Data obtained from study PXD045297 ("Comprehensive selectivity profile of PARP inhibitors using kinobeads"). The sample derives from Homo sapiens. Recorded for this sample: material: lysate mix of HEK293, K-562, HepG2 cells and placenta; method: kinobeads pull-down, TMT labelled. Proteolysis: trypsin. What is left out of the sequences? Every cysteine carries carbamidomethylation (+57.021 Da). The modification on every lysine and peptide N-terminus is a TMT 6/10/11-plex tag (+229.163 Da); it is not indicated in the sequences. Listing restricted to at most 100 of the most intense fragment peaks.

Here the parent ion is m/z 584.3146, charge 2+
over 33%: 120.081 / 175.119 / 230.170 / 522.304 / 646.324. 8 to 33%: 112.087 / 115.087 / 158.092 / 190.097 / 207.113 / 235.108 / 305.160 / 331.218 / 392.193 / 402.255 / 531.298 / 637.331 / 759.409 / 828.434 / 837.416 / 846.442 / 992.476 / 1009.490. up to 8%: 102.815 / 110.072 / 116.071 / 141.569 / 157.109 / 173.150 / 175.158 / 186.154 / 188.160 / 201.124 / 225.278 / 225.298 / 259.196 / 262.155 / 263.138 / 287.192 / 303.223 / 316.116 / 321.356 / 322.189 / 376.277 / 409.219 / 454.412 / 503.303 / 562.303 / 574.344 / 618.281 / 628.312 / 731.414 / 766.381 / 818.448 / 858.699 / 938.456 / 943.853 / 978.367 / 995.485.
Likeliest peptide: TAEDLSFR - 99%
Chemical formula: C48[13C]4H83N12[15N]O17
Backbone bonds with an ion: 7 of 7
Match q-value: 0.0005
Protein match: Tyrosine-protein kinase FRK (FRK, P42685)
Taxon: Homo sapiens
Order taken from the database: none
Interpreted peaks:
112.09  Imm-R-NH3
120.08  Imm-F
157.11  y1-H2O+
158.09  y1-NH3+
175.12  y1+
201.12  internal LS
207.11  internal SF-CO
230.17  tag ion
235.11  internal SF
303.22  a1+
305.16  y2-NH3+
316.12  internal AED
322.19  y2+
331.22  b1+
392.19  y3-NH3+
402.26  b2+
409.22  y3+
503.30  a3+
522.30  y4+
531.30  b3+
628.31  b4-H2O+
637.33  y5+
646.32  b4+
731.41  a5+
759.41  b5+
766.38  y6+
818.45  a6+
828.43  b6-H2O+
837.42  y7+
846.44  b6+